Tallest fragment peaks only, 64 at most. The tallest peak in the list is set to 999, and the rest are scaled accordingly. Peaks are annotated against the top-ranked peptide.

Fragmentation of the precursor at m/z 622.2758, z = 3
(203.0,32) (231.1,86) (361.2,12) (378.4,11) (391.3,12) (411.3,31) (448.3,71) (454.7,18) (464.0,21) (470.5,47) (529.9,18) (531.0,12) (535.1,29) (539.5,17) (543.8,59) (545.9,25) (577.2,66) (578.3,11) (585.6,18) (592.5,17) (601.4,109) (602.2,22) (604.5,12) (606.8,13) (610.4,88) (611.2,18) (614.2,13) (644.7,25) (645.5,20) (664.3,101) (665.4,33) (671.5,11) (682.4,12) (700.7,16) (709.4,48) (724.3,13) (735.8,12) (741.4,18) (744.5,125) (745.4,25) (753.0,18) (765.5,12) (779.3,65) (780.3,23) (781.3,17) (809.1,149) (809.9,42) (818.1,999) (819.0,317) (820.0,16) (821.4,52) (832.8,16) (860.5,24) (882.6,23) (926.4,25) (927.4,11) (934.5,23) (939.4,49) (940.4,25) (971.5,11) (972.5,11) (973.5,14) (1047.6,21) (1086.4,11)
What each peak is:
203.0 a2
231.1 b2
448.3 y3
470.5 b7²⁺
543.8 b8²⁺
577.2 y4
578.3 y4 M+1
601.4 b9²⁺
644.7 b10²⁺
664.3 y5
665.4 y5 M+1
709.4 b11²⁺
744.5 y11²⁺
779.3 y6
780.3 y6 M+1
809.1 y12-H2O²⁺
818.1 y12²⁺
882.6 y13²⁺
926.4 y7
927.4 y7 M+1
939.4 b7
940.4 b7 M+1
Best match: TEFFREEFDSESWR
Probability correct: 99%
Precursor error: -0.4 ppm | Share of listed intensity explained: 66% | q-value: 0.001 | Specificity: one end was not made by the enzyme | Stretches of unproven order: F4-E7, S12-R14

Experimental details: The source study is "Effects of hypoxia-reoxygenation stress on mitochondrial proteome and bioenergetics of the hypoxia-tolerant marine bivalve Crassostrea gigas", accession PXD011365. The analysed material came from Magallana gigas. The sample: material: gill mitochondria; extract: phosphoprotein-enriched mitochondrial proteins. Proteolysis: trypsin. Fragmentation: CID. Fragment masses are of low resolution, good to about 0.5 m/z.